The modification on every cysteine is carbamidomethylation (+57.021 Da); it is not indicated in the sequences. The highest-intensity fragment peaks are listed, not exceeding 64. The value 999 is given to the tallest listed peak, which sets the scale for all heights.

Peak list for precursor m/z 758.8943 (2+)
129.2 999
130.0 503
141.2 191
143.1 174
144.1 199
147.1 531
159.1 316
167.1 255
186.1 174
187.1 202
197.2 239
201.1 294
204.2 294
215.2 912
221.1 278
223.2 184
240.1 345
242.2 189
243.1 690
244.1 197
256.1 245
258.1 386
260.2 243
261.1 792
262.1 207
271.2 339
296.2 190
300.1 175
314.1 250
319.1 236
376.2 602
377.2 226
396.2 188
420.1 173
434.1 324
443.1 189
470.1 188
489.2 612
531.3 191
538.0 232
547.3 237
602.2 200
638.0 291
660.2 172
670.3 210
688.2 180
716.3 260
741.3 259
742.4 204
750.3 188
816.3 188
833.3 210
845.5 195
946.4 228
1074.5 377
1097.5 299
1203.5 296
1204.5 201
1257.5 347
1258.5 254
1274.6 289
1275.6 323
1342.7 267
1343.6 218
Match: ELAEQIRQECIK 0.99
Residues the ladder does not order: E1-L2, R7-E9
Matched peaks: 147.1 -> y1, 260.2 -> y2, 420.1 -> y3, 833.3 -> y6, 946.4 -> y7, 1074.5 -> y8, 538.0 -> y8^2, 1203.5 -> y9, 602.2 -> y9^2, 1274.6 -> y10, 638.0 -> y10^2, 243.1 -> b2, 314.1 -> b3, 443.1 -> b4, 1097.5 -> b9, 1257.5 -> b10, 242.2 -> y2-18, 531.3 -> y4-18, 660.2 -> y5-17, 816.3 -> y6-17, 296.2 -> b3-18, 215.2 -> a2, 1204.5 -> y9 iso1, 1258.5 -> b10 iso1

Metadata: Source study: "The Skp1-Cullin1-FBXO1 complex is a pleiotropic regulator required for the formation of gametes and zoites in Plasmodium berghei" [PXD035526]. Organism: Plasmodium berghei anka. Experimental condition: strain: ANKA; extract: anti-HA co-immunoprecipitation. Fragments were measured at unit resolution, so match them within 0.5 m/z.